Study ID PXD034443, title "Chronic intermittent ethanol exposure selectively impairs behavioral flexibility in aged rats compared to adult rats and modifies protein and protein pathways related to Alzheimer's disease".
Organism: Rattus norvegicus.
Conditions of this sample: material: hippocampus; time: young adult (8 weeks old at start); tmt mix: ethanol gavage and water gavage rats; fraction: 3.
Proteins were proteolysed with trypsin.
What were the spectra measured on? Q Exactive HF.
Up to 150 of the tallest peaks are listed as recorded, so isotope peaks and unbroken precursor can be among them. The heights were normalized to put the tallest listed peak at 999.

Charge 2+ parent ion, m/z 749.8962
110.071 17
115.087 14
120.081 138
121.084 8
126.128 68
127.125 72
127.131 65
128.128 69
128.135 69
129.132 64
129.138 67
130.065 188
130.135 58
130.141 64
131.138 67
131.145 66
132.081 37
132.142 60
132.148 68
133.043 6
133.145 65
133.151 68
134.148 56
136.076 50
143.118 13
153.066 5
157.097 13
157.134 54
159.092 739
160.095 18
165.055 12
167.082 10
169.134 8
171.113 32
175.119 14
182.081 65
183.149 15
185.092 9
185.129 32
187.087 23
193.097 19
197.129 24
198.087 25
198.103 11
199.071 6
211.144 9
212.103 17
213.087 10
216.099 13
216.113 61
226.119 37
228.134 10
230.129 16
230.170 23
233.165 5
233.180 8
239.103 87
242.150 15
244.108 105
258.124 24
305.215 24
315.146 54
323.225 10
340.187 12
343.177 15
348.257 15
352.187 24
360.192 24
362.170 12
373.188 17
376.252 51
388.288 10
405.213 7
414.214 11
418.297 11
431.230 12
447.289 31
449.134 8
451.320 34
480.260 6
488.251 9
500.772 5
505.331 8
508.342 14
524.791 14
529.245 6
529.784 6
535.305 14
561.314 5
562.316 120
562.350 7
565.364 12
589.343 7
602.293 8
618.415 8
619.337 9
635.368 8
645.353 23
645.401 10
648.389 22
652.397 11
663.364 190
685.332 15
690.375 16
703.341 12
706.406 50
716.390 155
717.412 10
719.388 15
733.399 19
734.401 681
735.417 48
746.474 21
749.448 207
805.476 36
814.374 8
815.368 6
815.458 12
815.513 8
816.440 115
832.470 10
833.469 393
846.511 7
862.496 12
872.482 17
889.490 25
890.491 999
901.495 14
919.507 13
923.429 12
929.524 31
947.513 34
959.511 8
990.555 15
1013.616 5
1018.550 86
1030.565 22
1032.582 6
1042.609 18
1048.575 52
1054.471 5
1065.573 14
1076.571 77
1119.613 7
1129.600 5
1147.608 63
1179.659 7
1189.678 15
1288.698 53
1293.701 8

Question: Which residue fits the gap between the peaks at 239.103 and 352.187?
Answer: A gap of 113.084 fits leucine or isoleucine (L/I), residue mass 113.084.

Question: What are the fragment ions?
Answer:
182.081 y1 +Y
239.103 y2 +G
352.187 y3 +L
376.252 b1 +(tmtpro)-A
447.289 b2 +A
562.316 b3 +D
663.364 b4 +T
734.401 b5 +A
833.469 b6 +V
890.491 b7 +G
1076.571 b8 +W
1147.608 b9 +A
405.213 y4-H2O
645.353 b4-H2O
716.390 b5-H2O
815.458 b6-H2O
872.482 b7-H2O
1129.600 b9-H2O
348.257 a1
635.368 a4
706.406 a5
805.476 a6
862.496 a7
1048.575 a8
1119.613 a9
143.118 int(AV-CO)
157.097 int(VG)
157.134 int(AL-CO)
171.113 int(AV)
185.129 int(AL)
216.113 int(GW-CO)
228.134 int(AVG)
230.129 int(WA-CO)
242.150 int(ALG)
244.108 int(GW)
258.124 int(WA)
315.146 int(GWA)
343.177 int(VGW)
414.214 int(AVGW)
136.076 immonium Y
159.092 immonium W
305.215 tag ion
126.128 tag reporter
127.125 tag reporter
127.131 tag reporter
128.128 tag reporter
128.135 tag reporter
129.132 tag reporter
129.138 tag reporter
130.135 tag reporter
130.141 tag reporter
131.138 tag reporter
131.145 tag reporter
132.142 tag reporter
132.148 tag reporter
133.145 tag reporter
133.151 tag reporter
134.148 tag reporter
160.095 immonium W 13C

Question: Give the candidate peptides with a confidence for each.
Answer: (tmtpro)-AADTAVGWALGY - 0.99

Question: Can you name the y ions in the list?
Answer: y1, y2 and y3.

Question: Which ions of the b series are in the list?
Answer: b1, b2, b3, b4, b5, b6, b7, b8 and b9.

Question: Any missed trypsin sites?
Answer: No.

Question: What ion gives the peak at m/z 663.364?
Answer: The ion b4 accounts for m/z 663.364: the first 4 residues (AADT), charge 1+.